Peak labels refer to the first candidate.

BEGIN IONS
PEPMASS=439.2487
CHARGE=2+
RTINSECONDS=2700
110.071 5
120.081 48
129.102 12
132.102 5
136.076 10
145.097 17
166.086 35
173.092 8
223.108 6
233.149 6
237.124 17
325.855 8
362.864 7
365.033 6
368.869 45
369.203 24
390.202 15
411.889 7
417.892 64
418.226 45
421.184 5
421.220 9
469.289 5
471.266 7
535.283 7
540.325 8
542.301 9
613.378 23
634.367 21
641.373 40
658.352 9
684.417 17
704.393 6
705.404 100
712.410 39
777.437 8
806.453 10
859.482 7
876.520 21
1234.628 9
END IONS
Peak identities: 120.081 imm(F), 145.097 a2+, 166.086 y1+, 173.092 b2+, 237.124 y2+, 471.266 b5+, 542.301 b6+, 613.378 a7+, 634.367 y6+, 641.373 b7+, 684.417 a8+, 705.404 y7+, 712.410 b8+, 806.453 y8+
Best candidate: ATAARAVAF
Confidence: high, 99%
Other possibilities: -
Theoretical neutral mass: 876.4818 Da
Mass error: +1.2 ppm
Intensity explained: 52%
Protein: Macoilin (MACO1, Q8N5G2)

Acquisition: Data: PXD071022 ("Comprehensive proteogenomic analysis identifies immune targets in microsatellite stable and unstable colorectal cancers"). Sample source (organism): Homo sapiens. Conditions of this sample: material: primary tumor tissue (colon); clinical group: colorectal adenocarcinoma; extract: HLA class I peptides (W6/32 immunoprecipitation). The peptides were analyzed without enzymatic digestion. The spectra were recorded on Orbitrap Ascend.